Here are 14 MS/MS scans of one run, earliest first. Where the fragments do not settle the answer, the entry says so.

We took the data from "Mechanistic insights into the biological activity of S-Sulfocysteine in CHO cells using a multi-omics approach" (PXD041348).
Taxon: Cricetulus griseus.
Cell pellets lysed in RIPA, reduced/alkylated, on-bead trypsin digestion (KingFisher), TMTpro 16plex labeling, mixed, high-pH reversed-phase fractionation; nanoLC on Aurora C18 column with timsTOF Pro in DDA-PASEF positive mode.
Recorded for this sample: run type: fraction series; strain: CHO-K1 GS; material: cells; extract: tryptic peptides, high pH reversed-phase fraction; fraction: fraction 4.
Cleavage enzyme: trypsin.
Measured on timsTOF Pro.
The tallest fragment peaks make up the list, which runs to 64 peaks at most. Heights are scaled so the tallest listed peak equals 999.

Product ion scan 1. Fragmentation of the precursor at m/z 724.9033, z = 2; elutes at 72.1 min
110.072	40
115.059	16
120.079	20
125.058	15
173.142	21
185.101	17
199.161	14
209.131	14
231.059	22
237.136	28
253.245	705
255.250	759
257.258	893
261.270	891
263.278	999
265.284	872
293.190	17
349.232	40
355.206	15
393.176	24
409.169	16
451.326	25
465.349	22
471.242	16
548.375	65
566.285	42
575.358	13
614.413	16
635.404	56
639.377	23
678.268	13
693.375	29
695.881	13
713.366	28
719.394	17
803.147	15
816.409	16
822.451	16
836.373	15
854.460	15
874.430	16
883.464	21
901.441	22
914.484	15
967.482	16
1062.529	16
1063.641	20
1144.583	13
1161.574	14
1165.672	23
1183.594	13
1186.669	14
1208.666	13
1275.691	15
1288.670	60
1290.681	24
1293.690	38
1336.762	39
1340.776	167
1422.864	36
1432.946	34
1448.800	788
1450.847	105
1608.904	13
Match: [TMTpro]-C[Carbamidomethyl]TFTSPK[TMTpro] [strong, 90%]
Calculated monoisotopic mass: 1447.7990 Da
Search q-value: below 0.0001
Neutral mass: 1447.792 Da
Peaks accounted for: 1448.800 (parent) | 548.375 (y2) | 635.404 (y3) | 566.285 (b2) | 713.366 (b3) | 451.326 (y1) | 901.441 (b5) | 120.079 (immonium F)

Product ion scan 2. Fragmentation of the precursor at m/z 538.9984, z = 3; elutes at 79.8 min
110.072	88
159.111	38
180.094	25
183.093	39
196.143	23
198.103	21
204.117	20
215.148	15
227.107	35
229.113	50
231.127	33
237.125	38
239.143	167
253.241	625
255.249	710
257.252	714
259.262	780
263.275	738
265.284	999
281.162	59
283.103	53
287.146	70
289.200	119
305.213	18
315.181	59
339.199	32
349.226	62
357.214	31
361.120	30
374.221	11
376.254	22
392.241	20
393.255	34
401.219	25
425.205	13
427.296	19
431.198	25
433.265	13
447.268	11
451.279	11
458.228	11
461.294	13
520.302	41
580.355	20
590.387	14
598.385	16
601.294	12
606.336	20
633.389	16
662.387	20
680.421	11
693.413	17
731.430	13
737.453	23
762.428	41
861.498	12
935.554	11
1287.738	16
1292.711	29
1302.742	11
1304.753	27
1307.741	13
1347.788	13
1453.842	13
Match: [TMTpro]-SQIEVFK[TMTpro]R [strong, 90%]
Calculated monoisotopic mass: 1613.9750 Da
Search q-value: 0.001
Neutral mass: 1613.973 Da
Peaks accounted for: 762.428 (b4) | 520.302 (b2) | 737.453 (y3-NH3) | 392.241 (b1) | 305.213 (cleaved tag) | 633.389 (b3) | 590.387 (y2-NH3) | 861.498 (b5)

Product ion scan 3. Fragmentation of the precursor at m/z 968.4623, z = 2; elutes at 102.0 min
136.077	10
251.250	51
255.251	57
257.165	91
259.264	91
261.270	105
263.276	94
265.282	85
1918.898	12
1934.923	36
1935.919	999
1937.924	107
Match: [TMTpro]-FSC[Carbamidomethyl]MC[Carbamidomethyl]PQGYQVVR [weak, 60%]
Neutral mass: 1934.910 Da
Peaks accounted for: 1935.919 (parent) | 257.165 (y2-NH3) | 136.077 (immonium Y)

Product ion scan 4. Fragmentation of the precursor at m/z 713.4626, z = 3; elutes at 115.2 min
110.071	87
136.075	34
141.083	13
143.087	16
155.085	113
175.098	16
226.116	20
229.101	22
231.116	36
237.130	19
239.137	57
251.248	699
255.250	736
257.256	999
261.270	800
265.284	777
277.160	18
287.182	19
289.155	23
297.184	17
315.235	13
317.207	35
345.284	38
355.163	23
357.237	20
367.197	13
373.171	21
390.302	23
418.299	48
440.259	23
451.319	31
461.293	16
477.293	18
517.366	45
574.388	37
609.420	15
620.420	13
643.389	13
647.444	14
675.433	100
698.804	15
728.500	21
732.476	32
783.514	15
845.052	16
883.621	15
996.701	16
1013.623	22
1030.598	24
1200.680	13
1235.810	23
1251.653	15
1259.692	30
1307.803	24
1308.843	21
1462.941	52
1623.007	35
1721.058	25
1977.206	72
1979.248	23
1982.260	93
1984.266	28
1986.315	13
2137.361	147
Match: [TMTpro]-LVGTPGAELLK[TMTpro]K[TMTpro] [strong, 90%]
Calculated monoisotopic mass: 2137.3656 Da
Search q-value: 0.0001
Neutral mass: 2137.366 Da
Peaks accounted for: 675.433 (b4) | 418.299 (b1) | 517.366 (b2) | 574.388 (b3) | 732.476 (y8²⁺) | 451.319 (y1) | 1721.058 (y11) | 390.302 (a1) | 996.701 (y3) | 883.621 (y2) | 647.444 (a4)

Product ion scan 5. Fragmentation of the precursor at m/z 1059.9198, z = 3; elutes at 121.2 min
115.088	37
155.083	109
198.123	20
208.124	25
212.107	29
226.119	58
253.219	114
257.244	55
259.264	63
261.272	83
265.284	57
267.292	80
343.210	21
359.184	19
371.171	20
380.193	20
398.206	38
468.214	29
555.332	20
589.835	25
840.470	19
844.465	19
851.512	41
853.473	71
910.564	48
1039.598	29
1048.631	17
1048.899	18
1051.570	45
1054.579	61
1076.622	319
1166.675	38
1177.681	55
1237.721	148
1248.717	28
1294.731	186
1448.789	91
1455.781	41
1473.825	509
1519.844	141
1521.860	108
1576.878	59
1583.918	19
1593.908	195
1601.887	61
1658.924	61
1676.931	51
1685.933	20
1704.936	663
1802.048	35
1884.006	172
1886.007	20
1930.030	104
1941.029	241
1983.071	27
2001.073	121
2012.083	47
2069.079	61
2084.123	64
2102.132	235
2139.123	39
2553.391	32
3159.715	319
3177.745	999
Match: [TMTpro]-HELLLGAAGAGPGAGQPQATPGALLQAGPPR [strong, 90%]
Calculated monoisotopic mass: 3176.7379 Da
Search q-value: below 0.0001
Neutral mass: 3176.738 Da
Peaks accounted for: 3177.745 (parent) | 1704.936 (b16) | 1473.825 (y15) | 1076.622 (y11) | 1941.029 (y21) | 2102.132 (b20) | 1294.731 (b11) | 1884.006 (y20) | 1237.721 (b10) | 1519.844 (b14) | 2001.073 (b19) | 155.083 (int(GP)) | 1930.030 (b18) | 2084.123 (b20-H2O) | 2069.079 (y23) | 1658.924 (y17) | 1601.887 (y16) | 1576.878 (b15) | 226.119 (int(QP)) | 1177.681 (y12) | 1676.931 (a16) | 910.564 (b5) | 2012.083 (y22) | 1051.570 (b20²⁺) | 851.512 (y8) | 1455.781 (y15-H2O) | 1166.675 (b9) | 398.206 (int(PQAT)) | 2553.391 (b25) | 1248.717 (y13) | 1983.071 (b19-H2O) | 198.123 (int(QP-CO)) | 555.332 (b8²⁺) | 844.465 (b16-NH3²⁺)

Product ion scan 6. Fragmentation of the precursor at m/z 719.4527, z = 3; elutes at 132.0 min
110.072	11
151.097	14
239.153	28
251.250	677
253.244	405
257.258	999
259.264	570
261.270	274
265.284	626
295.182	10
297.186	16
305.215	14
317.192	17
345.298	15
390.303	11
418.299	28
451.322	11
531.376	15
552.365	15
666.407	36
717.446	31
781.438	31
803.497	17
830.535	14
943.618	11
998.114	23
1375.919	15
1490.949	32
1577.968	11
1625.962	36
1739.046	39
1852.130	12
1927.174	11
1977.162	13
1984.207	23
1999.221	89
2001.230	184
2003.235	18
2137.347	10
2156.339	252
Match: [TMTpro]-LLGELLK[TMTpro]DNTK[TMTpro] [strong, 90%]
Calculated monoisotopic mass: 2155.3398 Da
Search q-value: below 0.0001
Neutral mass: 2155.336 Da
Peaks accounted for: 2156.339 (parent) | 1739.046 (y10) | 666.407 (y3) | 1625.962 (y9) | 1490.949 (b8) | 717.446 (b4) | 781.438 (y4) | 418.299 (b1) | 531.376 (b2) | 552.365 (y2) | 1375.919 (b7) | 305.215 (cleaved tag) | 830.535 (b5) | 390.303 (a1) | 943.618 (b6) | 451.322 (y1)

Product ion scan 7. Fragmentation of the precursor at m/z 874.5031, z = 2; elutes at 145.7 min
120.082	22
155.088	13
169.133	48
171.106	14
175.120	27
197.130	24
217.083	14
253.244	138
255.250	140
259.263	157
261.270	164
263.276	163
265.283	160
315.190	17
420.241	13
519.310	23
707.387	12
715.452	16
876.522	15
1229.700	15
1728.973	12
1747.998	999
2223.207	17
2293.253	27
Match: [TMTpro]-DVPVVAILGSGGGFR [weak, 60%]
Neutral mass: 1746.992 Da
Peaks accounted for: 1747.998 (parent) | 175.120 (y1) | 519.310 (b2) | 120.082 (immonium F) | 1229.700 (y13) | 420.241 (b1)

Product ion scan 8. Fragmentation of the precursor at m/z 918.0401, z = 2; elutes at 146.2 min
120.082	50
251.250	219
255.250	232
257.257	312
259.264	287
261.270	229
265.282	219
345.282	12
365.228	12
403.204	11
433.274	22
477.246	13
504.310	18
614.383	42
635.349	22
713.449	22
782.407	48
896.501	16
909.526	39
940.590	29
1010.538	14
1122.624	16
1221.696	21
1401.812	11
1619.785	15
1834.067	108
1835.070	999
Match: [TMTpro]-QAMFLNLVYK[TMTpro] [strong, 90%]
Calculated monoisotopic mass: 1834.0672 Da
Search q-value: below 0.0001
Neutral mass: 1834.066 Da
Peaks accounted for: 1835.070 (parent) | 120.082 (immonium F) | 614.383 (y2) | 909.526 (parent-NH3²⁺) | 635.349 (b3) | 433.274 (b1) | 713.449 (y3) | 1221.696 (b8) | 504.310 (b2) | 1122.624 (b7)

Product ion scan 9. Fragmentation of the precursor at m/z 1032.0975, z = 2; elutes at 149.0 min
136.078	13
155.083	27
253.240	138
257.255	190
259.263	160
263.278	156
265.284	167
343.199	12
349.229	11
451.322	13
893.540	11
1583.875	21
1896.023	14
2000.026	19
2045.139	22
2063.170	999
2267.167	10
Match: [TMTpro]-LLTFNPSYC[Carbamidomethyl]VLK[TMTpro] [weak, 60%]
Neutral mass: 2062.180 Da
Peaks accounted for: 136.078 (immonium Y) | 451.322 (y1) | 893.540 (b5)

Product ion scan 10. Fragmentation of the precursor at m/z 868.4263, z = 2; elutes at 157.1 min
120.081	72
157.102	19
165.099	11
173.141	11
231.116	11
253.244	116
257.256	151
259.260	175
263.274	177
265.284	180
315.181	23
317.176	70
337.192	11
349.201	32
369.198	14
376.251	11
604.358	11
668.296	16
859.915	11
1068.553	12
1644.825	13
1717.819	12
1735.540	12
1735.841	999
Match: [TMTpro]-ALDSFTEWFC[Carbamidomethyl]R [strong, 90%]
Calculated monoisotopic mass: 1734.8360 Da
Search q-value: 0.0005
Neutral mass: 1734.838 Da
Peaks accounted for: 1735.841 (parent) | 120.081 (immonium F) | 668.296 (y4) | 1068.553 (b7) | 604.358 (b3) | 859.915 (parent-NH3²⁺) | 376.251 (b1)

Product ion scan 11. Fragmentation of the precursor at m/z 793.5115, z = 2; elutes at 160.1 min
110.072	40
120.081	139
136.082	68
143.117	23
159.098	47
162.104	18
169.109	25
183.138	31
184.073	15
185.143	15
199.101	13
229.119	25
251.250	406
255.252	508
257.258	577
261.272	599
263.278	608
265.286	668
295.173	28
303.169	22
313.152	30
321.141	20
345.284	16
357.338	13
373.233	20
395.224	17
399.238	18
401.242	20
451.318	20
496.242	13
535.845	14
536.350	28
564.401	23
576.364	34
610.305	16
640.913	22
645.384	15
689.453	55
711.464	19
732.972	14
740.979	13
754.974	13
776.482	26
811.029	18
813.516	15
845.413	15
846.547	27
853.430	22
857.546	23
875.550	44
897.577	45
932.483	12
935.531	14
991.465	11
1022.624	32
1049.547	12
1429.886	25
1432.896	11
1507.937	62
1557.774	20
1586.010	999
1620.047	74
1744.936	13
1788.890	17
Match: [TMTpro]-TGLLSVFLK[TMTpro] [strong, 90%]
Calculated monoisotopic mass: 1585.0100 Da
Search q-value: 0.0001
Neutral mass: 1585.008 Da
Peaks accounted for: 1586.010 (parent) | 120.081 (immonium F) | 689.453 (b4) | 897.577 (y5) | 875.550 (b6) | 576.364 (b3) | 1022.624 (b7) | 776.482 (b5) | 564.401 (y2) | 857.546 (b6-H2O) | 451.318 (y1) | 711.464 (y3)

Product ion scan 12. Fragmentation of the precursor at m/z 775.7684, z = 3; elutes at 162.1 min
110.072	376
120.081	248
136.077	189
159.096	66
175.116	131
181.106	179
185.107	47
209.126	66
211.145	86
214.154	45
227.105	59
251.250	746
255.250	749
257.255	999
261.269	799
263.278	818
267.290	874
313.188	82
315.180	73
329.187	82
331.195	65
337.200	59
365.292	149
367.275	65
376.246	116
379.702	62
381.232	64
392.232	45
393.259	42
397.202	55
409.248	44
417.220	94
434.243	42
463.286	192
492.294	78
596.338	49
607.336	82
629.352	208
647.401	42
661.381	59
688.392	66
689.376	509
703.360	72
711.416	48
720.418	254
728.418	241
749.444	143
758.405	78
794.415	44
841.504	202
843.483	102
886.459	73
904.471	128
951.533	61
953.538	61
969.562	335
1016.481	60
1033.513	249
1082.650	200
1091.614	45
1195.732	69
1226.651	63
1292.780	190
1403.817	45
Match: [TMTpro]-ASPESQEPLIQLVHAFVR [very strong, 99%]
Calculated monoisotopic mass: 2324.2813 Da
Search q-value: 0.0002
Neutral mass: 2324.283 Da
Peaks accounted for: 689.376 (b4) | 110.072 (immonium H) | 969.562 (y8) | 1033.513 (b7) | 120.081 (immonium F) | 728.418 (y6) | 629.352 (y5) | 841.504 (y7) | 1082.650 (y9) | 463.286 (b2) | 1292.780 (y11) | 175.116 (y1) | 904.471 (b6) | 376.246 (b1) | 492.294 (y4) | 758.405 (b5-H2O) | 886.459 (b6-H2O) | 315.180 (y5²⁺) | 1195.732 (y10) | 1016.481 (b7-NH3) | 661.381 (a4) | 711.416 (y12²⁺) | 1403.817 (y12-H2O)

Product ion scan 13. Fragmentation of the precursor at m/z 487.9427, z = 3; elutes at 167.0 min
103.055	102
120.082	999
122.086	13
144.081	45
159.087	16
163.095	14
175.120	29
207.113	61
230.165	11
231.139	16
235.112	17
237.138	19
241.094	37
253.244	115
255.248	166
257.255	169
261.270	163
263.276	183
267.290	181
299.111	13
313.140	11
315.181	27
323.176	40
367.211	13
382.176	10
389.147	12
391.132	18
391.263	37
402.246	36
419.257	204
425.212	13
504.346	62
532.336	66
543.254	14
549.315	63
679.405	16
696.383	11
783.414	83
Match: [TMTpro]-NIFSFFLNR [very strong, 99%]
Calculated monoisotopic mass: 1460.8101 Da
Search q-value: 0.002
Neutral mass: 1460.806 Da
Peaks accounted for: 120.082 (immonium F) | 419.257 (b1) | 783.414 (y6) | 532.336 (b2) | 549.315 (y4) | 504.346 (a2) | 391.263 (a1) | 402.246 (y3) | 175.120 (y1) | 679.405 (b3) | 696.383 (y5) | 382.176 (int(FSF))

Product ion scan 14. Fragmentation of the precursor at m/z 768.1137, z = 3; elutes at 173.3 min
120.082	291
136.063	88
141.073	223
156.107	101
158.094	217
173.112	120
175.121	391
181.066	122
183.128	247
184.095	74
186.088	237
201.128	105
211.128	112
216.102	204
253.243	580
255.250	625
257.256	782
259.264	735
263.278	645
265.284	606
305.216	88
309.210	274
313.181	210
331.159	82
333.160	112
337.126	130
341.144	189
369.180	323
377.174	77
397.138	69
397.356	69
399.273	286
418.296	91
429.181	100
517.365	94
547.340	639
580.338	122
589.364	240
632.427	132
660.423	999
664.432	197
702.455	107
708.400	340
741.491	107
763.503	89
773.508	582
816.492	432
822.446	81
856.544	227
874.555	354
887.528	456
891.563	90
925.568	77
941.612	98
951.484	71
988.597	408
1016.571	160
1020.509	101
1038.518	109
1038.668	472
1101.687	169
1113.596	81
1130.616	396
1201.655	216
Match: [TMTpro]-LEILTNLANEANISTLLR [very strong, 99%]
Calculated monoisotopic mass: 2301.3229 Da
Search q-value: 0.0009
Neutral mass: 2301.319 Da
Peaks accounted for: 660.423 (b3) | 547.340 (b2) | 773.508 (b4) | 887.528 (y8) | 816.492 (y7) | 988.597 (b6) | 1130.616 (y10) | 175.121 (y1) | 874.555 (b5) | 589.364 (y5) | 856.544 (b5-H2O) | 158.094 (y1-NH3) | 1201.655 (y11) | 1101.687 (b7) | 1016.571 (y9) | 632.427 (a3) | 702.455 (y6) | 418.296 (b1) | 305.216 (cleaved tag) | 1113.596 (y10-NH3)